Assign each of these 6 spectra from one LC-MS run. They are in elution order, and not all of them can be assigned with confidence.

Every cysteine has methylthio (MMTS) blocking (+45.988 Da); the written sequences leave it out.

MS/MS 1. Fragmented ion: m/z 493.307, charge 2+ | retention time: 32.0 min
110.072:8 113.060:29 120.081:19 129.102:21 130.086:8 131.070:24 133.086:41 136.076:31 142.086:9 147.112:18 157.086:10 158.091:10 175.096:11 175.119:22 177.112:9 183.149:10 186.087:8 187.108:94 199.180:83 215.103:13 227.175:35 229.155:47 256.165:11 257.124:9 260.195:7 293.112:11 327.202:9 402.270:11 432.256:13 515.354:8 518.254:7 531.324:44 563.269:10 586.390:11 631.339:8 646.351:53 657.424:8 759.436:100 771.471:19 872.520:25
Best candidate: ILLDVK[Formyl]TR - fairly confident, 85%; or ILLDVKT[Formyl]R - doubtful, 5%
Measured neutral mass: 984.599 Da
Residues whose order the peaks leave open: K6-T7
Marked peaks for the leading candidate:
110.072 8 ?
113.060 29 ?
120.081 19 ?
129.102 21 ?
130.086 8 ?
131.070 24 ?
133.086 41 ?
136.076 31 ?
142.086 9 ?
147.112 18 ?
157.086 10 ?
158.091 10 y1-NH3
175.096 11 ?
175.119 22 y1
177.112 9 ?
183.149 10 ?
186.087 8 ?
187.108 94 internal DV-CO
199.180 83 a2
215.103 13 internal DV
227.175 35 b2
229.155 47 ?
256.165 11 internal VK[Formyl]
257.124 9 ?
260.195 7 ?
293.112 11 ?
327.202 9 ?
402.270 11 ?
432.256 13 y3
515.354 8 ?
518.254 7 ?
531.324 44 y4
563.269 10 ?
586.390 11 ?
631.339 8 ?
646.351 53 y5
657.424 8 ?
759.436 100 y6
771.471 19 ?
872.520 25 y7

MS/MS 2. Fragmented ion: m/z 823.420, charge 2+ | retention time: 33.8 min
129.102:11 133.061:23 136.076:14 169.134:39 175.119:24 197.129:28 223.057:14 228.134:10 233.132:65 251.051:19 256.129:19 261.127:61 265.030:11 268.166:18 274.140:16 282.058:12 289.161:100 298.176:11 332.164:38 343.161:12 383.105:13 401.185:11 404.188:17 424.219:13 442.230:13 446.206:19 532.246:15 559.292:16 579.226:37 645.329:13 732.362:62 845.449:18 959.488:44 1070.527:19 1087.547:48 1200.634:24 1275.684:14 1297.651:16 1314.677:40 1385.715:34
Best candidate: M[Oxidation]LANLQNISLQN[Deamidated]NR - fairly confident, 95%
Measured neutral mass: 1644.825 Da
Residues whose order the peaks leave open: M1-L2
Marked peaks:
129.102 11 ?
133.061 23 ?
136.076 14 ?
169.134 39 ?
175.119 24 y1
197.129 28 b2-CH4SO
223.057 14 ?
228.134 10 internal NL
233.132 65 a2
251.051 19 ?
256.129 19 ?
261.127 61 b2
265.030 11 ?
268.166 18 b3-CH4SO
274.140 16 ?
282.058 12 ?
289.161 100 y2
298.176 11 ?
332.164 38 b3
343.161 12 ?
383.105 13 ?
401.185 11 ?
404.188 17 y3
424.219 13 ?
442.230 13 ?
446.206 19 b4
532.246 15 y4
559.292 16 b5
579.226 37 ?
645.329 13 y5
732.362 62 y6
845.449 18 y7
959.488 44 y8
1070.527 19 y9-NH3
1087.547 48 y9
1200.634 24 y10
1275.684 14 ?
1297.651 16 y11-NH3
1314.677 40 y11
1385.715 34 y12

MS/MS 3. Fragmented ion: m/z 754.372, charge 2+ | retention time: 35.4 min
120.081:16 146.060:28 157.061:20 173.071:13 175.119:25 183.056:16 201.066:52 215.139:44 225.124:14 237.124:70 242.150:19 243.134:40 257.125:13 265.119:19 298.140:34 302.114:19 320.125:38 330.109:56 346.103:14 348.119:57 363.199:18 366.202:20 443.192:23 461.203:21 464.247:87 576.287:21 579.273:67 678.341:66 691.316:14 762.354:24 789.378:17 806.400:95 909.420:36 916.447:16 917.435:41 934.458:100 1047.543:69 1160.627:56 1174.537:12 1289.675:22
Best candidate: MST[Formyl]LISDPLDIM[Oxidation]K - doubtful, 30%; or [Formyl]-MSTLISDPLDIM[Oxidation]K - doubtful, 5%
Measured neutral mass: 1506.729 Da
Marked peaks for the leading candidate:
120.081 16 ?
146.060 28 ?
157.061 20 ?
173.071 13 ?
175.119 25 ?
183.056 16 ?
201.066 52 b2-H2O
215.139 44 ?
225.124 14 ?
237.124 70 ?
242.150 19 ?
243.134 40 ?
257.125 13 ?
265.119 19 ?
298.140 34 ?
302.114 19 ?
320.125 38 a3
330.109 56 b3-H2O
346.103 14 ?
348.119 57 b3
363.199 18 ?
366.202 20 ?
443.192 23 b4-H2O
461.203 21 b4
464.247 87 ?
576.287 21 ?
579.273 67 ?
678.341 66 ?
691.316 14 ?
762.354 24 ?
789.378 17 ?
806.400 95 ?
909.420 36 ?
916.447 16 y8-H2O
917.435 41 y8-NH3
934.458 100 y8
1047.543 69 y9
1160.627 56 y10
1174.537 12 ?
1289.675 22 y11

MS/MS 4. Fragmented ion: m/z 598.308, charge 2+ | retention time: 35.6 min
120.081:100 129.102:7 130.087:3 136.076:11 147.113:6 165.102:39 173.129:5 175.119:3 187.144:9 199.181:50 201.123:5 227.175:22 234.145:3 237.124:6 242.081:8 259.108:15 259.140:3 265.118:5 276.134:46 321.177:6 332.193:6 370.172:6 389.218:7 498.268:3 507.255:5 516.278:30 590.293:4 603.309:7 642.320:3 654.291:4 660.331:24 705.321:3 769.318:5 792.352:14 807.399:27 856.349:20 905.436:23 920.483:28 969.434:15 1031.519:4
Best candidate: FQLFGSPSGQK - fairly confident, 90%
Measured neutral mass: 1194.601 Da
Residues whose order the peaks leave open: F1-Q2, P7-S8, G9-Q10
Marked peaks:
120.081 100 imm(F)
129.102 7 y1-H2O
130.087 3 y1-NH3
136.076 11 ?
147.113 6 y1
165.102 39 ?
173.129 5 ?
175.119 3 ?
187.144 9 ?
199.181 50 ?
201.123 5 ?
227.175 22 ?
234.145 3 ?
237.124 6 ?
242.081 8 ?
259.108 15 b2-NH3
259.140 3 ?
265.118 5 ?
276.134 46 b2
321.177 6 ?
332.193 6 y3
370.172 6 internal PSGQ
389.218 7 b3
498.268 3 y5-H2O
507.255 5 ?
516.278 30 y5
590.293 4 ?
603.309 7 y6
642.320 3 y7-H2O
654.291 4 ?
660.331 24 y7
705.321 3 ?
769.318 5 ?
792.352 14 ?
807.399 27 y8
856.349 20 ?
905.436 23 ?
920.483 28 y9
969.434 15 ?
1031.519 4 y10-NH3

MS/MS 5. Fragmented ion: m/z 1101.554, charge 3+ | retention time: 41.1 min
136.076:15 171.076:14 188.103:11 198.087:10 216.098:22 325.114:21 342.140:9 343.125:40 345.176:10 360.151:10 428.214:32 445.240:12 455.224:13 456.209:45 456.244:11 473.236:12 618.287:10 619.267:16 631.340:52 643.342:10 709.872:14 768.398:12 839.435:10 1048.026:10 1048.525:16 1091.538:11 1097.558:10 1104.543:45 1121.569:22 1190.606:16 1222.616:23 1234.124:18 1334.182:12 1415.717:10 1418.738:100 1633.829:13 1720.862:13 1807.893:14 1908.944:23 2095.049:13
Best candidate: none found
Measured neutral mass: 3301.640 Da

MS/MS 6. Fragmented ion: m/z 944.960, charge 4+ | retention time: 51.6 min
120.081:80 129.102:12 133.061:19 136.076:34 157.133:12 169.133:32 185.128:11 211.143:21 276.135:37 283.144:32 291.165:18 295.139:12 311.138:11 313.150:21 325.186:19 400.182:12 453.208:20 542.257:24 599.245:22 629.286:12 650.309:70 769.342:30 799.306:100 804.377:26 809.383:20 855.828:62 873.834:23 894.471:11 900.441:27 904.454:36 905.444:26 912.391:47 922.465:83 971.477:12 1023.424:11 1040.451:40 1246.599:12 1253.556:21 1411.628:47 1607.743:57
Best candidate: YFSSNPIIPSQSAASSAIAFQPVGTGGVQLCGGGSTGSK with an M+2 precursor - fairly confident, 90%
Measured neutral mass: 3775.811 Da (M+2 peak)
Residues whose order the peaks leave open: Y1-F2, S3-N5, P6-I7, P9-Q21, P22-V23, G24-T25, G26-V28, G32-T36, G37-K39
Marked peaks:
120.081 80 imm(F)
129.102 12 y1-H2O
133.061 19 ?
136.076 34 imm(Y)
157.133 12 internal AI-CO
169.133 32 ?
185.128 11 internal AI
211.143 21 internal PI
276.135 37 internal FQ
283.144 32 a2
291.165 18 y3
295.139 12 internal PSQ-H2O
311.138 11 b2
313.150 21 internal PSQ
325.186 19 internal NPI
400.182 12 internal PSQS
453.208 20 ?
542.257 24 internal PSQSAA
599.245 22 b5
629.286 12 ?
650.309 70 y8
769.342 30 ?
799.306 100 y9
804.377 26 y18²⁺
809.383 20 b7
855.828 62 ?
873.834 23 ?
894.471 11 a8
900.441 27 ?
904.454 36 b8-H2O
905.444 26 b8-NH3
912.391 47 y10
922.465 83 b8
971.477 12 ?
1023.424 11 y11-NH3
1040.451 40 y11
1246.599 12 ?
1253.556 21 y14
1411.628 47 y16
1607.743 57 y18

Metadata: Species in the dataset: Caenorhabditis elegans and Homo sapiens. Anti-HA immunoprecipitation, glycine elution; FASP (worms) or S-Trap (HEK293) trypsin digestion, C18 desalting; nanoLC C18 reversed-phase, data-dependent acquisition on Q Exactive HF (HCD) or Orbitrap Fusion (CID, ion trap); Proteome Discoverer/Mascot search. Recorded for this sample: strain: HEK293; material: cells; genotype: HA::AdipoR2 stable expression; extract: anti-HA immunoprecipitate; method: Q Exactive HF, HCD. The enzyme used for digestion was trypsin. Fragmentation mode: HCD.